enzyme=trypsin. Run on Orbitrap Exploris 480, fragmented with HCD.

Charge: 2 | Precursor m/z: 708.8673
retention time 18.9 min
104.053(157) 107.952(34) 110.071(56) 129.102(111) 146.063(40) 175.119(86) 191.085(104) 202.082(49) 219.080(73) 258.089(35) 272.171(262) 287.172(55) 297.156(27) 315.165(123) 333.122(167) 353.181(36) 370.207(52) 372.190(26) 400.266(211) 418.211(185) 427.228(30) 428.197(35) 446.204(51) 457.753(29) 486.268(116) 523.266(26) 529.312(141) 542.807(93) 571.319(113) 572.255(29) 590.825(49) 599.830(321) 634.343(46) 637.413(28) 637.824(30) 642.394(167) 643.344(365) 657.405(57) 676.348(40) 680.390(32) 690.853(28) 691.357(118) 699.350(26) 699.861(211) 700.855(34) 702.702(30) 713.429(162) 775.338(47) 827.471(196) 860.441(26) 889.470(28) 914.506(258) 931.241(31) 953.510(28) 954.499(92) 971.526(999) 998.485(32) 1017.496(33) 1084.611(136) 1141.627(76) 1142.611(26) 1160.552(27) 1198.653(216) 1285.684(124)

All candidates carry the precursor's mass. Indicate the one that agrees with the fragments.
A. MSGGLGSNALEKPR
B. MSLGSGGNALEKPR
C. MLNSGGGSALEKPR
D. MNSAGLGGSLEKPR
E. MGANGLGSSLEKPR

A = MSGGLGSNALEKPR. The matched b and y ions number 23 for A, 13 for B, 14 for C, 11 for D and 8 for E.

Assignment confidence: very high
Fragment ions:
y9 971.526
y13(2+) 643.344
y12(2+) 599.830
y2 272.171
y8 914.506
y12 1198.653
prec-18(2+) 699.861
y3 400.266
y7 827.471
a5 418.211
b4 333.122
y5 642.394
y6 713.429
imm. M 104.053
y4 529.312
y10 1084.611
y13 1285.684
internal-SGGL 315.165
y9(2+) 486.268
y11(2+) 571.319
a2 191.085
y10(2+) 542.807
y9-17 954.499
y1 175.119
y11 1141.627
b2 219.080
b5 446.204
y12-18(2+) 590.825
internal-SN 202.082
b9 775.338
y13-18(2+) 634.343
b5-18 428.197
b3-18 258.089
b7-18 572.255
y8(2+) 457.753
y9-18 953.510
internal-LGSN 372.190